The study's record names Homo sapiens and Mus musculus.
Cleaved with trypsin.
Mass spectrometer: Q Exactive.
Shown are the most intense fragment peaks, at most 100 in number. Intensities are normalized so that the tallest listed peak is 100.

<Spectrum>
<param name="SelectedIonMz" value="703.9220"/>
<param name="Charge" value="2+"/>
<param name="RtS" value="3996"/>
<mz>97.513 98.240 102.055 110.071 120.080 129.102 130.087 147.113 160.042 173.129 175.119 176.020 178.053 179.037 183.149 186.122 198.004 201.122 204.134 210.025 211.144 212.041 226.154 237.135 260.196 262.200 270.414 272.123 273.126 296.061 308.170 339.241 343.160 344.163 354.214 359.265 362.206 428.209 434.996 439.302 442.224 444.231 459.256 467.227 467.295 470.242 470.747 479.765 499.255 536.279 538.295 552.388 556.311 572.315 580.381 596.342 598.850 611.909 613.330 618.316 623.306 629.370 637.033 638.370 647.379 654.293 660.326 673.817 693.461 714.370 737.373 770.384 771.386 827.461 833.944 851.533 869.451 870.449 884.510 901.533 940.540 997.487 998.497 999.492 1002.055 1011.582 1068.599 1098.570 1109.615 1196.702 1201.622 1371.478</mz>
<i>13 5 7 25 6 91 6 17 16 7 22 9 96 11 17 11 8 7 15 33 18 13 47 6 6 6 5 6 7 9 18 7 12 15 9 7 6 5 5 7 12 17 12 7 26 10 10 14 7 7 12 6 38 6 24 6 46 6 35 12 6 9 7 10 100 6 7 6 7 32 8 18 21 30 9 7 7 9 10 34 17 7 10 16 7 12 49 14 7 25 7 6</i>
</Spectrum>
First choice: IPKGAILTGPPGTGK (99%)
Chemical formula: C64H111N17O18
Intensity explained: 48%
Backbone bonds with an ion: 13 of 14
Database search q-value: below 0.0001
Precursor neutral mass: 1405.829 Da
Fragment assignments:
147.113	y1
204.134	y2
362.206	y4
459.256	y5
556.311	y6
613.330	y7
714.370	y8
827.461	y9
940.540	y10
1011.582	y11
1068.599	y12
1196.702	y13
598.850	y13++
647.379	y14++
211.144	b2
339.241	b3
467.295	b5
580.381	b6
693.461	b7
851.533	b9
129.102	y1-H2O
130.087	y1-NH3
186.122	y2-H2O
442.224	y5-NH3
538.295	y6-H2O
638.370	y14-H2O++
183.149	a2
439.302	a5
552.388	a6
354.214	internal PKGA